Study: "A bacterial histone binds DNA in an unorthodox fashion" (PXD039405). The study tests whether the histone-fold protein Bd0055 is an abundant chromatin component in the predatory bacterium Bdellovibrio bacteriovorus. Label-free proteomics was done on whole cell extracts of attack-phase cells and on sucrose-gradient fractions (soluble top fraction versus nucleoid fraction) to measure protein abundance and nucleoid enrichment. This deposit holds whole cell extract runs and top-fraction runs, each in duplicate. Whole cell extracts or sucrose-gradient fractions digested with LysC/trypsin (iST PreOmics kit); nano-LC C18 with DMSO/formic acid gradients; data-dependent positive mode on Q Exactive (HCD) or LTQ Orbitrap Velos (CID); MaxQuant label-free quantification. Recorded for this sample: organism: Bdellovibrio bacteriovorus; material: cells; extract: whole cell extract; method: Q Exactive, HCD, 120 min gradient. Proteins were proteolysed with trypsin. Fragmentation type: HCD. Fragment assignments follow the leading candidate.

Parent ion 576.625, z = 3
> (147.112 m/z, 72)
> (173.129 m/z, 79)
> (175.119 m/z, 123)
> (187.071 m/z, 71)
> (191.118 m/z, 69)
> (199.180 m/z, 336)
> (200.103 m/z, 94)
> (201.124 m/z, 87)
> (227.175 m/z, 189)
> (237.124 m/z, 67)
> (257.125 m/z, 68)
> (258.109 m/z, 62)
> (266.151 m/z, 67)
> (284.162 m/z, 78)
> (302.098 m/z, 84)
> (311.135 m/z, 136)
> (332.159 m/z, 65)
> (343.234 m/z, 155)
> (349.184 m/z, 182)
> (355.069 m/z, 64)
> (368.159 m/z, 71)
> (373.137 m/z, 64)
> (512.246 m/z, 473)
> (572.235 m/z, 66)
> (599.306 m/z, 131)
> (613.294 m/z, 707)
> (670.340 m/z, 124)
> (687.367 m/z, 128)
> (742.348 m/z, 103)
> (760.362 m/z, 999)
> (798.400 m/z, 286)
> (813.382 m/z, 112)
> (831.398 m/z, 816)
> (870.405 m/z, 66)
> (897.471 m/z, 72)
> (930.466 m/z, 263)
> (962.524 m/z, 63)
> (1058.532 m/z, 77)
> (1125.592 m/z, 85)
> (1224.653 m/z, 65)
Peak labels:
175.12  y1
187.07  int(AD)
199.18  a2
200.10  int(AQ)
227.18  b2
257.13  int(GAQ)
258.11  int(EGA)
302.10  int(DEG)
332.16  y3-NH3
349.18  y3
373.14  int(ADEG)
512.25  y4
599.31  b6
613.29  y5
670.34  b7
742.35  y6-H2O
760.36  y6
798.40  b8
813.38  y7-H2O
831.40  y7
897.47  b9
930.47  y8
1058.53  y9
Assignment: LLADEGAQVAFTYSSR
Posterior probability: 99%
Modifications: none; Molecular formula: C76H118N20O26; Monoisotopic mass: 1726.8526 Da; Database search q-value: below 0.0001